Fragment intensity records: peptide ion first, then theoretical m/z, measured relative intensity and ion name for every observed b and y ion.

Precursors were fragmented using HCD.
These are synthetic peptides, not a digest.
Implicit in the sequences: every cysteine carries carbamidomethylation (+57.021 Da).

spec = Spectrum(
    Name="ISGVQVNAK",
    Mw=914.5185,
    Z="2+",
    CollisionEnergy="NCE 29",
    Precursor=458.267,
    peak_mz=np.array([147.113, 201.123, 216.134, 218.150, 258.145, 280.164, 329.698, 332.193, 357.213, 358.208, 401.725, 431.261, 485.272, 559.320, 584.340, 658.388, 698.383, 715.410, 802.442]),
    RelativeIntensity=np.array([3, 29, 1, 3, 6, 1, 2, 17, 2, 1, 4, 16, 1, 28, 1, 7, 2, 70, 100]),
    assignment=["y1", "b2", "y4^2", "y2", "b3", "y5^2", "y6^2", "y3", "b4", "y7^2", "y8^2", "y4", "b5", "y5", "b6", "y6", "b7", "y7", "y8"]
)

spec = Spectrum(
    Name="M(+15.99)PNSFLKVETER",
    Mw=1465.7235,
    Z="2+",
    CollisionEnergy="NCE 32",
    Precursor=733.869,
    peak_mz=np.array([175.119, 245.095, 304.162, 359.138, 405.209, 446.170, 511.287, 534.252, 554.803, 593.239, 611.825, 633.320, 660.351, 761.415, 834.418, 874.499, 933.486, 1021.568, 1062.529, 1108.600, 1222.643, 1319.695]),
    RelativeIntensity=np.array([43, 26, 7, 14, 33, 7, 6, 49, 16, 9, 35, 100, 60, 79, 3, 74, 4, 50, 4, 76, 37, 18]),
    assignment=["y1", "b2", "y2", "b3", "y3", "b4", "y8^2", "y4", "y9^2", "b5", "y10^2", "y5", "y11^2", "y6", "b7", "y7", "b8", "y8", "b9", "y9", "y10", "y11"]
)

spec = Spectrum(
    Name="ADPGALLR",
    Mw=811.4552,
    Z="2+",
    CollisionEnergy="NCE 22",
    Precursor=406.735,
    peak_mz=np.array([175.119, 187.071, 284.124, 288.203, 313.703, 341.146, 371.216, 401.287, 412.183, 472.324, 525.267, 529.346, 626.398, 638.351, 741.425]),
    RelativeIntensity=np.array([1, 5, 1, 1, 100, 1, 2, 1, 1, 1, 1, 5, 13, 1, 1]),
    assignment=["y1", "b2", "b3", "y2", "y6^2", "b4", "y7^2", "y3", "b5", "y4", "b6", "y5", "y6", "b7", "y7"]
)

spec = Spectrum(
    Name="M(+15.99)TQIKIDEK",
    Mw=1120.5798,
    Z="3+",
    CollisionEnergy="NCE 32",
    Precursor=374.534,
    peak_mz=np.array([147.113, 196.095, 249.090, 252.637, 276.155, 316.684, 373.226, 377.149, 391.182, 437.256, 487.779, 490.233, 504.266, 632.361, 745.445, 873.504]),
    RelativeIntensity=np.array([56, 1, 6, 3, 100, 14, 13, 5, 58, 5, 3, 2, 60, 42, 14, 1]),
    assignment=["y1", "y3^2", "b2", "y4^2", "y2", "y5^2", "y6^2", "b3", "y3", "y7^2", "y8^2", "b4", "y4", "y5", "y6", "y7"]
)

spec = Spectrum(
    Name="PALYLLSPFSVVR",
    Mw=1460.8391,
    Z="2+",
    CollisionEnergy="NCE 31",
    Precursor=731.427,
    peak_mz=np.array([169.097, 175.119, 282.181, 445.245, 558.329, 671.413, 704.409, 758.445, 791.441, 904.525, 1017.609, 1180.672, 1293.757, 1364.794]),
    RelativeIntensity=np.array([68, 8, 84, 45, 36, 10, 46, 8, 88, 100, 66, 52, 18, 10]),
    assignment=["b2", "y1", "b3", "b4", "b5", "b6", "y6", "b7", "y7", "y8", "y9", "y10", "y11", "y12"]
)